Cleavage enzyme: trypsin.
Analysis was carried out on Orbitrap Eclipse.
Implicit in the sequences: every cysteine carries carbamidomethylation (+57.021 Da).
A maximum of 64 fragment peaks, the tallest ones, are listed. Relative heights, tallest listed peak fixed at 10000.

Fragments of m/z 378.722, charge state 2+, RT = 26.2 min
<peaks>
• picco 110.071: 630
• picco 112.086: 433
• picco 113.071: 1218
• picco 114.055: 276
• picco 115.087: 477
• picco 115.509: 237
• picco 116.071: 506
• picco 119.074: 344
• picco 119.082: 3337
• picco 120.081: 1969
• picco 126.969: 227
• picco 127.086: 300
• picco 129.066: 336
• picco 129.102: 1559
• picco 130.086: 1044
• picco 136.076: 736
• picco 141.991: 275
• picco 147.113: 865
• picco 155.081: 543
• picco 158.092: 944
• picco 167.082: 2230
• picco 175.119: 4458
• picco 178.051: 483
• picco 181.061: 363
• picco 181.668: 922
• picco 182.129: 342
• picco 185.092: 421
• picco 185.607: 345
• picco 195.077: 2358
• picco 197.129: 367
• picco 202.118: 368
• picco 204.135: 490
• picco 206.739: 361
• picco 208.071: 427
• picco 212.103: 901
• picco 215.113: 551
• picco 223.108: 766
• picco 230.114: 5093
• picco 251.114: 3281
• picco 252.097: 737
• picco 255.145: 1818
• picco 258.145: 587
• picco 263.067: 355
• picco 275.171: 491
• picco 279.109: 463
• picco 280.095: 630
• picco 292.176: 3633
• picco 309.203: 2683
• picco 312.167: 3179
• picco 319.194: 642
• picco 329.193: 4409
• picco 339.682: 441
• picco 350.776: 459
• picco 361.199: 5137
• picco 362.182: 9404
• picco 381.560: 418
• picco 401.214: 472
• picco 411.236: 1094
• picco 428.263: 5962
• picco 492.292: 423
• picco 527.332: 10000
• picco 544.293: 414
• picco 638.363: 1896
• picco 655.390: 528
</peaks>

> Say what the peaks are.
112.086 = imm R-NH3; 127.086 = internal GP-CO; 155.081 = internal GP; 158.092 = y1-NH3; 175.119 = y1; 202.118 = a2; 212.103 = b2-H2O; 230.114 = b2; 255.145 = y2-NH3; 312.167 = y3-NH3; 329.193 = y3; 411.236 = y4-NH3; 428.263 = y4; 527.332 = y5; 638.363 = y6-NH3; 655.390 = y6

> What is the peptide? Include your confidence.
- TQVVGPR (0.99)

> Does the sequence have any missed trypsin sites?
No missed cleavages.

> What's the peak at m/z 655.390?
The signal at m/z 655.390 corresponds to y6, namely the last 6 residues (QVVGPR), charge 1+.

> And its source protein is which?
Deoxyguanosinetriphosphate triphosphohydrolase-like protein (dgt, P9WNY7), residues 58 to 64.

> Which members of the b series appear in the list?
b2.